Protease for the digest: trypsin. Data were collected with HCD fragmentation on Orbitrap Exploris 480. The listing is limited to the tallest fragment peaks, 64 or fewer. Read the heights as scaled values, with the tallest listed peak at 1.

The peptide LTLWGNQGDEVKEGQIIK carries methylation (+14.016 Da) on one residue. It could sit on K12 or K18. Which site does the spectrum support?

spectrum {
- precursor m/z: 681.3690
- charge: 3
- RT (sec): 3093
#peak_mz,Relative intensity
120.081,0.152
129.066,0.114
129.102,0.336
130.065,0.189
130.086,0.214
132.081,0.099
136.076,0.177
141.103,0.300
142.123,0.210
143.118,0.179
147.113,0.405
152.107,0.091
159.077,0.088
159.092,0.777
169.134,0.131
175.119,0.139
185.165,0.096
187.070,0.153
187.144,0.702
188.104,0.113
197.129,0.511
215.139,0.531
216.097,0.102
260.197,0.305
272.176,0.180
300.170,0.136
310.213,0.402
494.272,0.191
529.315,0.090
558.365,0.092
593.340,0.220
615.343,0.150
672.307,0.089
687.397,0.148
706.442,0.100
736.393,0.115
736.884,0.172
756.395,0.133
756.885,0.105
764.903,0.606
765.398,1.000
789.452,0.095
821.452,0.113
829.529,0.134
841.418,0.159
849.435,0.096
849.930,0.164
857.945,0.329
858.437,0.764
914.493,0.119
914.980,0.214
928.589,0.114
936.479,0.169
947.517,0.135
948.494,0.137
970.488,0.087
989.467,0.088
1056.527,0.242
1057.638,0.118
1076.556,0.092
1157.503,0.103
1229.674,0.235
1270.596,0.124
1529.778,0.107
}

The answer is K12, corresponding to LTLWGNQGDEVK(me)EGQIIK. The fragment evidence, y1 at 147.113, y2 at 260.197 and y6 at 687.397, agrees with K12 but not with K18.

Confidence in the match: high
Fragment annotation: y1-H2O at 129.102; y1-NH3 at 130.086; y1 at 147.113; int EG-CO at 159.077; immonium W at 159.092; int EG at 187.070; y3 2+ at 187.144; b2-H2O at 197.129; b2 at 215.139; y2 at 260.197; int LW-CO at 272.176; int LW at 300.170; b3-H2O at 310.213; y9 2+ at 529.315; y5 at 558.365; y11 2+ at 615.343; y6 at 687.397; y13 2+ at 736.393; y14-NH3 2+ at 756.395; y14 2+ at 764.903; y14 2+ isotope at 765.398; y7 at 829.529; y15-NH3 2+ at 849.435; y15-NH3 2+ isotope at 849.930; y15 2+ at 857.945; y16 2+ at 914.493; y8 at 928.589; b17 2+ at 948.494; y9 at 1057.638; y11 at 1229.674